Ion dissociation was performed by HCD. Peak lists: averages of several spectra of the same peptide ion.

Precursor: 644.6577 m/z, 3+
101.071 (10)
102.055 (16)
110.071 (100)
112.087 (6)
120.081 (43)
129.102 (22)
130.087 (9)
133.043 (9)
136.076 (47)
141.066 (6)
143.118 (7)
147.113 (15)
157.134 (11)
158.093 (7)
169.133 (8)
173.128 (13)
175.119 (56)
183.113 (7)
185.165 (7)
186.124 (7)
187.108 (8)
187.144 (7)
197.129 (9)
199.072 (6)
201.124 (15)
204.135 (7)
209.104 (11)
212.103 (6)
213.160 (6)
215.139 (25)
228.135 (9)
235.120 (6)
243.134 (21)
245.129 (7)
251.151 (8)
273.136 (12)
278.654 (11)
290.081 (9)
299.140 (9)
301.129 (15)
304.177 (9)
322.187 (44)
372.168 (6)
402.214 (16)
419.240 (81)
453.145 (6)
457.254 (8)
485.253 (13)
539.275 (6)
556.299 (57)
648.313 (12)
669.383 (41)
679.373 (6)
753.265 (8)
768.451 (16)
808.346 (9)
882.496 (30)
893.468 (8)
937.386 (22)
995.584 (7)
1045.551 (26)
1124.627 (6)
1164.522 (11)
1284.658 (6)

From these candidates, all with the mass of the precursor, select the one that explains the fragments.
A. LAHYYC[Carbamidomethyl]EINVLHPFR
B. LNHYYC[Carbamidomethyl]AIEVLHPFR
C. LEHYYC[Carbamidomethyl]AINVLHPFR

A, sequence LAHYYC[Carbamidomethyl]EINVLHPFR. The number of matched b and y ions is 17 for A, 9 for B and 12 for C.

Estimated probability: 0.99
Fragment ions:
- 102.055: imm. E
- 110.071: imm. H
- 112.087: imm. R-NH3
- 120.081: imm. F
- 133.043: imm. C(cam)
- 136.076: imm. Y
- 157.134: a2
- 158.093: y1-NH3
- 175.119: y1
- 185.165: internal-VL-CO
- 209.104: internal-AH
- 213.160: internal-VL
- 228.135: internal-IN
- 235.120: internal-HP
- 243.134: b4^2
- 245.129: internal-PF
- 251.151: internal-LH
- 273.136: internal-HY-CO
- 278.654: y4^2
- 290.081: internal-C[Carbamidomethyl]E
- 301.129: internal-HY
- 304.177: b3-H2O
- 322.187: b3
- 372.168: internal-AHY
- 402.214: y3-NH3
- 419.240: y3
- 453.145: internal-YC[Carbamidomethyl]E
- 457.254: a4
- 485.253: b4
- 539.275: y4-NH3
- 556.299: y4
- 648.313: b5
- 669.383: y5
- 768.451: y6
- 808.346: b6
- 882.496: y7
- 937.386: b7
- 995.584: y8
- 1124.627: y9
- 1164.522: b9
- 1284.658: y10